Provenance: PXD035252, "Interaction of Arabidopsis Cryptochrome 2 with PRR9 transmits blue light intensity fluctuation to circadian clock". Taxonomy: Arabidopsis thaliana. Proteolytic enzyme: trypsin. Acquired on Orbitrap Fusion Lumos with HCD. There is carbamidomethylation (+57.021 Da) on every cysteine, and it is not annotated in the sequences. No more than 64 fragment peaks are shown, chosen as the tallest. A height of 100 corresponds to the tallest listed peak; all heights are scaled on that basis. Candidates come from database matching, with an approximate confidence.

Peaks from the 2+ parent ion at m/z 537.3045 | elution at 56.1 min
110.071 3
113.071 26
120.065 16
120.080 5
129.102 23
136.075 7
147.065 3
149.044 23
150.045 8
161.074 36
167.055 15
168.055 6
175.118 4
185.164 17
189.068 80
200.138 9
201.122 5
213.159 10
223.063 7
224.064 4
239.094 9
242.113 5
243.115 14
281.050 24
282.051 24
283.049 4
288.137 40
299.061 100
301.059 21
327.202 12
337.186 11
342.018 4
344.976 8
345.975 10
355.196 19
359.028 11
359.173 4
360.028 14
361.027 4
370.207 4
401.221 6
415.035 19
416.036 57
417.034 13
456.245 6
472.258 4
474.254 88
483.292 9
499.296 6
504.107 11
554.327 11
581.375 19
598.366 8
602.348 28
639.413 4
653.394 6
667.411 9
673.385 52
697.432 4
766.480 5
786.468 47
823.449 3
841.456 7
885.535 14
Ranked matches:
  GMVLAKPGSIT | 99%
Mods: none; Molecular formula: C47H84N12O14S; Monoisotopic mass: 1072.5951 Da; Bond coverage: 7 of 10; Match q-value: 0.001; Precursor neutral mass: 1072.594 Da; Termini: one end was not made by the enzyme
Peak annotations:
110.071 3 ?
113.071 26 ?
120.065 16 y1
120.080 5 ?
129.102 23 ?
136.075 7 ?
147.065 3 ?
149.044 23 ?
150.045 8 ?
161.074 36 a2
167.055 15 ?
168.055 6 ?
175.118 4 ?
185.164 17 ?
189.068 80 b2
200.138 9 ?
201.122 5 ?
213.159 10 ?
223.063 7 ?
224.064 4 ?
239.094 9 ?
242.113 5 internal-PGS
243.115 14 ?
281.050 24 ?
282.051 24 ?
283.049 4 ?
288.137 40 b3
299.061 100 ?
301.059 21 ?
327.202 12 ?
337.186 11 ?
342.018 4 ?
344.976 8 ?
345.975 10 ?
355.196 19 internal-PGSI
359.028 11 ?
359.173 4 ?
360.028 14 ?
361.027 4 ?
370.207 4 internal-KPGS
401.221 6 b4
415.035 19 ?
416.036 57 ?
417.034 13 ?
456.245 6 y5-H2O
472.258 4 b5
474.254 88 y5
483.292 9 ?
499.296 6 ?
504.107 11 ?
554.327 11 ?
581.375 19 ?
598.366 8 ?
602.348 28 y6
639.413 4 ?
653.394 6 ?
667.411 9 ?
673.385 52 y7
697.432 4 ?
766.480 5 ?
786.468 47 y8
823.449 3 b9-H2O
841.456 7 b9
885.535 14 y9